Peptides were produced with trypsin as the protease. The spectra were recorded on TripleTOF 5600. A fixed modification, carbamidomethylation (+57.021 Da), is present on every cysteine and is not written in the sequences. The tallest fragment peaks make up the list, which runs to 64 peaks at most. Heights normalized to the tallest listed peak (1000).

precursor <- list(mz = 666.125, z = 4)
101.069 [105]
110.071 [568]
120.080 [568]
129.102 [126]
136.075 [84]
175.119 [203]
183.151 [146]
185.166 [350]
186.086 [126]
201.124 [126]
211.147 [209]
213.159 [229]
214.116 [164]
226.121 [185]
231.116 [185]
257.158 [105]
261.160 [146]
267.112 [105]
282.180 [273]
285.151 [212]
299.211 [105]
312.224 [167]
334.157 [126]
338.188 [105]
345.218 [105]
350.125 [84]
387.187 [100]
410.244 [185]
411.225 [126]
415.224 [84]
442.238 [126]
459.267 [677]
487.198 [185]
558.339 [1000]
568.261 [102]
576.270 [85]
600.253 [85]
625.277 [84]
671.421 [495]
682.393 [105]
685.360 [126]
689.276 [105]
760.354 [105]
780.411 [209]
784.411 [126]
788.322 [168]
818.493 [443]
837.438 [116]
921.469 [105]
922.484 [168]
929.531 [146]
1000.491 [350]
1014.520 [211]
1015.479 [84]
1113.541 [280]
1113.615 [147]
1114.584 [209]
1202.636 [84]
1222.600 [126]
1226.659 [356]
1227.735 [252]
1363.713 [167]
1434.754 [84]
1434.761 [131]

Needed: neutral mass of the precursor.
2660.471 Da, where the mass equals 4 times (m/z − 1.00728).

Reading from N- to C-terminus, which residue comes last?
Arginine, written R.

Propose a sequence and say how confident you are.
IVVMAHEGYLIHAPLAQFLVNAVR (0.99)

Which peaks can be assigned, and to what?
{"175.119": "y1", "345.218": "y3", "459.267": "y4", "558.339": "y5", "671.421": "y6", "818.493": "y7", "1227.735": "y11", "213.159": "b2", "312.224": "b3", "780.411": "b7", "837.438": "b8", "1000.491": "b9", "1226.659": "b11", "1363.713": "b12", "1434.754": "b13", "922.484": "b17(2+)", "257.158": "y2-NH3", "442.238": "y4-NH3", "929.531": "y8-NH3", "185.166": "a2", "186.086": "internal NA", "214.116": "internal VN", "231.116": "internal VM", "261.160": "internal FL", "282.180": "internal APL", "110.071": "Imm-H", "120.080": "Imm-F", "136.075": "Imm-Y"}

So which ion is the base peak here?
Peak m/z 558.339 -> y5: the last 5 residues (VNAVR), charge 1+.

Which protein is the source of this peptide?
Peptidase M60 domain-containing protein (A0A5F9CFD8), residues 60 to 83; the same sequence is also encoded elsewhere (other genes: 2).